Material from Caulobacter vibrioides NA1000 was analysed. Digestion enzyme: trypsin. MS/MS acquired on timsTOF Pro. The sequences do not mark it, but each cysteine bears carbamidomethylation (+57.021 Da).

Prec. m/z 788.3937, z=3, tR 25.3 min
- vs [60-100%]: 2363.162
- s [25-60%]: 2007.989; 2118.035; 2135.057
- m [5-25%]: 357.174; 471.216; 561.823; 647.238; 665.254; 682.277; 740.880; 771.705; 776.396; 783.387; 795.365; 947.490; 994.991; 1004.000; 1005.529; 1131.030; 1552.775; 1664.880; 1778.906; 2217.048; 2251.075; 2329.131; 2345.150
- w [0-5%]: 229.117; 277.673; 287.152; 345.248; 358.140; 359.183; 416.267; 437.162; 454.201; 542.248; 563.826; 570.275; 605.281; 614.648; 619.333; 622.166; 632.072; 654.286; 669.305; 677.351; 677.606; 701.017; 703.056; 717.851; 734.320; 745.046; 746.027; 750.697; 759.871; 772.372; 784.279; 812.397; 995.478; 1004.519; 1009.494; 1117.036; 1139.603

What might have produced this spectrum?
LDQNNNLAQDDLRDGQHAVVK
Posterior probability: 0.99

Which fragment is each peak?
345.248 (y3), 561.823 (y10++), 619.333 (y11++), 740.880 (y13++), 776.396 (y14++), 1664.880 (y15), 1778.906 (y16), 1004.000 (y18++), 2135.057 (y19), 750.697 (y20+++), 229.117 (b2), 357.174 (b3), 471.216 (b4), 812.397 (b7), 2118.035 (b19), 2217.048 (b20), 994.991 (y18-H2O++), 995.478 (y18-NH3++), 1117.036 (y20-NH3++), 454.201 (b4-NH3), 682.277 (b6-NH3), 795.365 (b7-NH3), 2363.162 (p)